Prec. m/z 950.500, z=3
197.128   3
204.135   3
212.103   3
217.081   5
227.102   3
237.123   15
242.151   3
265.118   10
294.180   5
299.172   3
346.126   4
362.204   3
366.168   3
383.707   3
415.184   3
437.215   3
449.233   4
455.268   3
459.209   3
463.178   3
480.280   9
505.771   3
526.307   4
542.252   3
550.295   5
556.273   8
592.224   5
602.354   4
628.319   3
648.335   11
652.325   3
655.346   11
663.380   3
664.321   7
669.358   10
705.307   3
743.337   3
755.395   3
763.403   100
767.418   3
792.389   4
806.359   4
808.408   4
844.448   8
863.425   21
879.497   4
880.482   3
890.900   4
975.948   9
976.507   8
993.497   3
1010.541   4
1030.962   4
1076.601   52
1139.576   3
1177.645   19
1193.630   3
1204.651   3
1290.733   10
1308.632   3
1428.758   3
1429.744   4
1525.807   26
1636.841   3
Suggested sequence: IQENALPLMLAEPPQNLIAQSQSGTGK as its M+1 isotope
Match confidence: fairly high, 90%
PTMs: none
Chemical formula: C123H206N34O41S
Share of listed intensity explained: 54%
Bonds covered: 14 of 26
Organism: Homo sapiens
Neutral mass: 2848.478 Da (M+1 peak)
Order not fixed by the main ion series: I1-Q2, E3-A5, P7-L8, L10-E12, P14-L17, S21-Q22, G24-T25, G26-K27
Annotated peaks:
y15++ 763.403
y15 1525.807
y9 863.425
b11-NH3 1177.645
int PLMLAE 655.346
b6 669.358
y10 976.507
b5 556.273
y7 664.321
b9 1010.541
y5 449.233
y8 792.389
int PLMLA 526.307
b8 879.497
y2 204.135
int PPQNLI 663.380
b6-NH3 652.325
b9-NH3 993.497
b2 242.151
int NAL 299.172
y16-H2O 1636.841
y14 1428.758
int EP 227.102
int LPLM 455.268
int PPQN 437.215
y4 362.204

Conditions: Sample source (organism): Homo sapiens. Experimental condition: material: cord blood-derived erythroid cells; fraction: SCX fraction 2; method: Q Exactive, label-free. Proteins were subjected to digestion with trypsin. The experiment used HCD for fragmentation.